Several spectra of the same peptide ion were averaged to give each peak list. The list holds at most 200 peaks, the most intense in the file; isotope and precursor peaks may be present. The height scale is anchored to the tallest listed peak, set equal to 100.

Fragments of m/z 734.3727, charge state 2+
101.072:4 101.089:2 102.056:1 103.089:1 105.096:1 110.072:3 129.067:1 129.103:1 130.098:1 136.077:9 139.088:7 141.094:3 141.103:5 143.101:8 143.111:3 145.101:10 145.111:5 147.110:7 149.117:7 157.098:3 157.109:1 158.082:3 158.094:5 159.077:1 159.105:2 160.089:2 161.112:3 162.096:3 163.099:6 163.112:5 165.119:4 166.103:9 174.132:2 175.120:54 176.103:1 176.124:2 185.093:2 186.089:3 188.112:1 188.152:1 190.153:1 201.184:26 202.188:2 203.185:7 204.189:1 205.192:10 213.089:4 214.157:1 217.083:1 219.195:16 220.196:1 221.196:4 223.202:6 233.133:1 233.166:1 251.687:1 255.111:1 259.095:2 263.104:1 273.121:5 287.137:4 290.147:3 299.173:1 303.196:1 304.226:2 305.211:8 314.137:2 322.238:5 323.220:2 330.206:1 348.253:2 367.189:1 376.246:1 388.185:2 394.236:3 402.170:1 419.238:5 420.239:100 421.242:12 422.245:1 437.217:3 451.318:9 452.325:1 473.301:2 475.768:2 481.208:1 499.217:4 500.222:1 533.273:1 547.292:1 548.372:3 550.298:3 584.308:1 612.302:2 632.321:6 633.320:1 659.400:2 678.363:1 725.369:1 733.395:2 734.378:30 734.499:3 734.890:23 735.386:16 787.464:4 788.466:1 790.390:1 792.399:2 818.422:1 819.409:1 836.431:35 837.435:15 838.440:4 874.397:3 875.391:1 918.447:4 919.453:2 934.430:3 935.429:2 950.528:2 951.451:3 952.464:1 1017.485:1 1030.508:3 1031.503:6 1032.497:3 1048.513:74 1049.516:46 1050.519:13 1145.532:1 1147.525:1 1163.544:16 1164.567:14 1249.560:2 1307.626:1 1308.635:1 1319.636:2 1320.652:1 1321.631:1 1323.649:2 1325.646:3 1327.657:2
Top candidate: (itraq8)-DPDTGQLFDR, very high, 99%
Monoisotopic mass: 1466.7308 Da; Share of listed intensity explained: 62%; Protein: Serine/threonine kinase YeaG (yeaG, P0ACY3); Protein's organism: Escherichia coli; Residues the ladder does not order: T4-G5
Ion assignments: y1 (175.120) | y2 (290.147) | y3 (437.217) | y4 (550.298) | y5 (678.363) | y7 (836.431) | y8 (951.451) | y9 (1048.513) | b1 (420.239) | b3 (632.321) | b5 (790.390) | b6 (918.447) | y1-H2O (157.109) | y1-NH3 (158.094) | y2-NH3 (273.121) | y4-NH3 (533.273) | y7-H2O (818.422) | y7-NH3 (819.409) | y8-NH3 (934.430) | y9-H2O (1030.508) | precursor-H2O^2 (725.369) | precursor^2 (734.378) | internal TG (159.077) | internal PD-CO (185.093) | internal GQ (186.089) | internal PD (213.089) | internal DT (217.083) | internal FD (263.104) | internal TGQ (287.137) | internal GQL (299.173) | internal PDT (314.137) | internal DTGQ (402.170) | internal PDTGQ (499.217) | internal PDTGQL (612.302) | imm. Q (101.072) | intact tag (305.211) | y1+i (176.124) | b1+i (421.242) | b1+2i (422.245) | internal PDTGQ+i (500.222) | b3+i (633.320) | precursor^2+i (734.890) | precursor^2+2i (735.386) | y7+i (837.435) | y7+2i (838.440) | b6+i (919.453) | y8-NH3+i (935.429) | y8+i (952.464) | y9+i (1049.516) | y9+2i (1050.519)

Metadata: The origin of the sample is Escherichia coli. The data were collected using HCD fragmentation.